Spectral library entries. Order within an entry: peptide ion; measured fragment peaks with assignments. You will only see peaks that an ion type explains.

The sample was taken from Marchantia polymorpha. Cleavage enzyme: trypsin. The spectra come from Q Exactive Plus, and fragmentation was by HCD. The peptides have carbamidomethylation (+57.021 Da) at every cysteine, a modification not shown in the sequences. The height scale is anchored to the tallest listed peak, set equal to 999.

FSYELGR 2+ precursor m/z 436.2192
102.055: 25 imm E
120.081: 999 imm F
136.076: 280 imm Y
143.118: 625 int LG-CO
158.093: 34 y1-NH3
171.113: 189 int LG
175.119: 130 y1
207.113: 305 a2
232.140: 58 y2
235.107: 96 b2
265.118: 39 int YE-CO
293.112: 46 int YE
345.224: 201 y3
380.147: 42 int SYE
427.209: 41 p-H2O²⁺
456.258: 31 y4-H2O
474.266: 253 y4
637.330: 538 y5
706.349: 50 y6-H2O
724.361: 469 y6
Confidence: firm

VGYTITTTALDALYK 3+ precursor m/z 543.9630
129.102: 395 a2
130.086: 298 y1-NH3
136.075: 999 imm Y
145.097: 206 int TA-CO
147.112: 429 y1
157.096: 449 b2
157.133: 241 int AL-CO
173.092: 161 int TA
175.107: 130 int TT-CO
185.091: 209 int TT-H2O
185.128: 108 int AL
187.070: 120 int DA
187.144: 238 int TI-CO
193.097: 144 int GY-CO
197.127: 92 int TI-H2O
203.102: 100 int TT
215.138: 203 int TI
221.091: 185 int GY
237.122: 99 int YT-CO
247.107: 101 int YT-H2O
265.117: 125 int YT
300.154: 513 int ALD
304.127: 316 int GYT-H2O
310.175: 687 y2
320.160: 98 b3
322.138: 369 int GYT
371.190: 195 int ALDA
403.197: 266 b4-H2O
413.238: 96 int LDAL
421.207: 204 b4
423.261: 216 y3
435.223: 107 int GYTI
494.295: 479 y4
506.293: 103 a5
516.278: 167 b5-H2O
534.289: 107 b5
609.323: 756 y5
617.322: 120 b6-H2O
722.406: 922 y6
793.442: 811 y7
894.492: 340 y8
995.530: 195 y9
Confidence: firm

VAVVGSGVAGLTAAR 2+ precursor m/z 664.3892
143.118: 114 a2
171.112: 505 b2
175.118: 324 y1
270.181: 486 b3
570.316: 105 b7
588.341: 197 y6
659.379: 275 y7
815.468: 196 y9
902.496: 187 y10
959.519: 999 y11
1058.579: 397 y12
Confidence: firm

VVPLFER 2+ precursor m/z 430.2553
120.081: 228 imm F
158.092: 22 y1-NH3
171.149: 712 a2
175.118: 219 y1
183.149: 337 int PL-CO
197.128: 77 int VP
199.144: 175 b2
211.143: 157 int PL
277.118: 14 int FE
304.160: 29 y2
331.186: 792 y5²⁺
358.210: 23 int PLF
434.202: 30 y3-NH3
451.229: 520 y3
487.253: 19 int PLFE
547.282: 12 y4-NH3
564.312: 384 y4
644.341: 45 y5-NH3
661.365: 999 y5
Confidence: firm

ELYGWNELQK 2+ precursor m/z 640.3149
102.055: 122 a1
129.102: 157 y1-H2O
130.086: 96 y1-NH3
136.075: 999 imm Y
147.112: 207 y1
159.091: 209 imm W
215.138: 739 a2
225.123: 101 b2-H2O
243.133: 259 b2
258.144: 109 y2-NH3
275.170: 94 y2
357.177: 64 int NEL
388.185: 76 b3-H2O
388.255: 136 y3
519.252: 73 y8²⁺
817.417: 165 y6
874.440: 583 y7
1037.502: 337 y8
Confidence: good